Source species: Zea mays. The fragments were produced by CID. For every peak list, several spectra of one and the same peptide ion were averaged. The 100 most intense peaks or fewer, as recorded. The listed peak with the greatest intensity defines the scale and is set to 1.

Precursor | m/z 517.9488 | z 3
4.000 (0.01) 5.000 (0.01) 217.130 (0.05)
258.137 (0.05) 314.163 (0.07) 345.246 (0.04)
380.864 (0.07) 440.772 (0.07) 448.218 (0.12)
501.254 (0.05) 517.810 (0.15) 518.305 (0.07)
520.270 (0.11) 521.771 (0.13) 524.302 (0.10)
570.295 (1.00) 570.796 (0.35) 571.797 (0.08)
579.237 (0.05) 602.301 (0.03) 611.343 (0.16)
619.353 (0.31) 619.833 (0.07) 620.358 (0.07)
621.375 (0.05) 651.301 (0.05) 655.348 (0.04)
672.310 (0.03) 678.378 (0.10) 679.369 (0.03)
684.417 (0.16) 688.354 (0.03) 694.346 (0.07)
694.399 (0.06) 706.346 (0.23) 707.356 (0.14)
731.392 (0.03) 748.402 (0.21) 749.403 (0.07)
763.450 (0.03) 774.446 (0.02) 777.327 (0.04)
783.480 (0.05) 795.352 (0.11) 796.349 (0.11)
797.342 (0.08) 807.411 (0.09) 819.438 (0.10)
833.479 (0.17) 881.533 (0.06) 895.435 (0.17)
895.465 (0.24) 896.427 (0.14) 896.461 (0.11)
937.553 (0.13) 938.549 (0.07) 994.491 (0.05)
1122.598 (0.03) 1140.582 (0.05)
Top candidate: ELAVPFFHHEVVK
Confidence: 0.99
Formula: C75H110N18O18
Cleavages seen: 8 of 12
Order not shown by the fragments: E1-L2, H9-E10, V11-K13
Peak labels:
570.30: y9++
570.80: y9++ iso1
895.47: y7
748.40: y6
611.34: y5
521.77: y8++
795.35: PFFHHE internal
796.35: PFFHHE internal iso1
896.46: y7 iso1
797.34: PFFHHE internal iso2
749.40: y6 iso1
694.35: b12-H2O++
619.83: y10++
655.35: y11++
345.25: y3